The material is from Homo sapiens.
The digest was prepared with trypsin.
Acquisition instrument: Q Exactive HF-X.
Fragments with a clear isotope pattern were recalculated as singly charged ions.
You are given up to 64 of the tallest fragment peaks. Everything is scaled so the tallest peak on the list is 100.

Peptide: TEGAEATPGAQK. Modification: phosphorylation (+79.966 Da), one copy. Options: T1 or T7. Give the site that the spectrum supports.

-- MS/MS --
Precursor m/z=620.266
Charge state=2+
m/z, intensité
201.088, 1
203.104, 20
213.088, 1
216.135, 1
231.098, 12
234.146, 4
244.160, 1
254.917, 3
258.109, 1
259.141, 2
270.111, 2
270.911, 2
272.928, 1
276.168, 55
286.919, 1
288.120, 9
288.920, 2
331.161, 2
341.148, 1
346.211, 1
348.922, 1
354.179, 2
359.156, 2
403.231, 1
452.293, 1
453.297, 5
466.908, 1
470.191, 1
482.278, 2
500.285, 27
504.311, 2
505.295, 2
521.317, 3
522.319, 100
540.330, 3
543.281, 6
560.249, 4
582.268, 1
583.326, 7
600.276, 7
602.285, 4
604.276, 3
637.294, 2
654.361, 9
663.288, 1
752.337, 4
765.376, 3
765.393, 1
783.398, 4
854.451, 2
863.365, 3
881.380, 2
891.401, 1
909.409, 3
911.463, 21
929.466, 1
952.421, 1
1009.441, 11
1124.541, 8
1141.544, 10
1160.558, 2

The modification sits at T7, so the peptide is TEGAEAT(+79.97)PGAQK. T7, not T1, is consistent with b2 at 231.098, b3 at 288.120 and y10 at 1009.441.

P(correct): 99%
What each peak is:
* 500.285 = y5
* 911.463 = y10-98
* 203.104 = a2
* 231.098 = b2
* 1009.441 = y10
* 288.120 = b3
* 654.361 = y7-98
* 583.326 = y6-98
* 752.337 = y7
* 783.398 = y8-98
* 863.365 = y8-18
* 881.380 = y8
* 354.179 = int. PGAQ
* 270.111 = b3-18
* 331.161 = a4
* 359.156 = b4
* 258.109 = int. EGA
* 346.211 = y3
* 663.288 = y6-18
* 470.191 = b5-18
* 403.231 = y4
* 952.421 = y9
* 213.088 = b2-18